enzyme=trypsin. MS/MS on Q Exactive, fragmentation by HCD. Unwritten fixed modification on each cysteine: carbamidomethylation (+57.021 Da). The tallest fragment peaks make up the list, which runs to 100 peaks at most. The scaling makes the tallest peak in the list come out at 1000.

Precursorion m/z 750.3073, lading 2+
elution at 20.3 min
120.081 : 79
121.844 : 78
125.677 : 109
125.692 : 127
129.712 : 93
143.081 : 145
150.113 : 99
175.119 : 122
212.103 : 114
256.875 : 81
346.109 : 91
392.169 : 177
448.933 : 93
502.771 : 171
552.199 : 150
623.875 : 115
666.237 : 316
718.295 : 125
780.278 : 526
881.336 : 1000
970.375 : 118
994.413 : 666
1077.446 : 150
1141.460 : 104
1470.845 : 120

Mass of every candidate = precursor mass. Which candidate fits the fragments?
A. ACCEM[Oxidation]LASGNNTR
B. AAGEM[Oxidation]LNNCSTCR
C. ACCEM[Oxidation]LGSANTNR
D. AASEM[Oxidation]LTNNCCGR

Answer: D
Ion matches (b and y): 1 for A, 2 for B, 1 for C and 9 for D.

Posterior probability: 90%
Fragment assignments: 175.119 y1 | 392.169 y3 | 552.199 y4 | 666.237 y5 | 780.278 y6 | 881.336 y7 | 994.413 y8 | 1141.460 y9 | 143.081 b2 | 1077.446 y9-CH4SO | 212.103 b3-H2O